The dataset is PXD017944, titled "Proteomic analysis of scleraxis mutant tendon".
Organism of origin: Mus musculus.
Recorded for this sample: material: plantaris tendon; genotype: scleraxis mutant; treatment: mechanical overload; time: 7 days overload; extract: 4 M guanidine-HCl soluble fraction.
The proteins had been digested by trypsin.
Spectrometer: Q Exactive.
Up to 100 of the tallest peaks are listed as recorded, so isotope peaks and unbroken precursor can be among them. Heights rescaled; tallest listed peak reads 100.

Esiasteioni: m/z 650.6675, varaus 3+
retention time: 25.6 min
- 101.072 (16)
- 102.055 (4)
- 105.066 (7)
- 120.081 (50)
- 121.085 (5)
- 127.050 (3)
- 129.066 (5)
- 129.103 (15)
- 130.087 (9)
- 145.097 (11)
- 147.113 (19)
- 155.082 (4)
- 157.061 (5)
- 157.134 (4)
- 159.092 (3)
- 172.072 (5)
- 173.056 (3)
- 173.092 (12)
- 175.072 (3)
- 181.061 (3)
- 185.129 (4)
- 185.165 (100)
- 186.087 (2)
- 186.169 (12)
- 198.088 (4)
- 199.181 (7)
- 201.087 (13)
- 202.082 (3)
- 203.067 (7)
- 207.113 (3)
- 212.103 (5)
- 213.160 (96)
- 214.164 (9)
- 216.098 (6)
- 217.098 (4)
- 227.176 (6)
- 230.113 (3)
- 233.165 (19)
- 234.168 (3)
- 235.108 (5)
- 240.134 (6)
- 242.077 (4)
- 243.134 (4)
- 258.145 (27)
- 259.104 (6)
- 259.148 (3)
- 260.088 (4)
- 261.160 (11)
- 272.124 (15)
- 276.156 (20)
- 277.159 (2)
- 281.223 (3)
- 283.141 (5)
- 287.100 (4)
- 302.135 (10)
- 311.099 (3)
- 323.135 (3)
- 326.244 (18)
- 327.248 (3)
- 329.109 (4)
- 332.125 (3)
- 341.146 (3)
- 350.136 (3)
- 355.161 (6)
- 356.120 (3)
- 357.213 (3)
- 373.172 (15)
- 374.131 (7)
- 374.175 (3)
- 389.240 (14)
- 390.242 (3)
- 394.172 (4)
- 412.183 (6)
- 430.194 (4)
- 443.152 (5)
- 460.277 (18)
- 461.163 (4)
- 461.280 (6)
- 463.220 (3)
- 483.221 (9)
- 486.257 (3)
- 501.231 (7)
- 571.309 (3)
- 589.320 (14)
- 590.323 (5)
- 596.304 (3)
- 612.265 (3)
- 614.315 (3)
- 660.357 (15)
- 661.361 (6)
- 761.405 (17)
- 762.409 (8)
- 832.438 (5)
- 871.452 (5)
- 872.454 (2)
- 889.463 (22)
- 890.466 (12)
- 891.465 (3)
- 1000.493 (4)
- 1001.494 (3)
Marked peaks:
imm. Q	101.072
imm. E	102.055
imm. F	120.081
imm. F M+1	121.085
int GA	129.066
y1-H2O	129.103
y1-NH3	130.087
int AT-CO	145.097
y1	147.113
int AT-H2O	155.082
int AI-CO	157.134
int GN	172.072
int DG	173.056
int AT	173.092
int SD-CO	175.072
int AI	185.129
a2	185.165
int QG	186.087
a2 M+1	186.169
int SQ-H2O	198.088
int LL-CO	199.181
int AE	201.087
int NS	202.082
int SD	203.067
int FS-CO	207.113
int GAT-H2O	212.103
b2	213.160
b2 M+1	214.164
int SQ	216.098
int FS-H2O	217.098
int LL	227.176
int GAT	230.113
int LF-CO	233.165
int LF-CO M+1	234.168
int FS	235.108
int SDG-H2O	242.077
int IE	243.134
y2-H2O	258.145
int GNS	259.104
y2-H2O M+1	259.148
int SDG	260.088
int LF	261.160
int AEA	272.124
y2	276.156
y2 M+1	277.159
int DGN	287.100
int TAE	302.135
b3	326.244
b3 M+1	327.248
int FSD-H2O	332.125
int FSD	350.136
int ATAE	373.172
int SDGN	374.131
int ATAE M+1	374.175
y3	389.240
y3 M+1	390.242
y4	460.277
int LLFS	461.280
int LFSD	463.220
y5-H2O	571.309
y5	589.320
y5 M+1	590.323
y6	660.357
y6 M+1	661.361
y7	761.405
y7 M+1	762.409
y8	832.438
y9-H2O	871.452
y9-H2O M+1	872.454
y9	889.463
y9 M+1	890.466
y9 M+2	891.465
y10-NH3	1000.493
y10-NH3 M+1	1001.494
First choice: VLLFSDGNSQGATAEAIEK
ID confidence: very high, 99%
Chemical formula: C84H136N22O31
Calculated mass: 1948.9742 Da
Precursor error: +3.3 ppm
Intensity explained: 88%
Backbone bonds with an ion: 11 of 18
Protein's organism: Mus musculus
Neutral mass: 1948.981 Da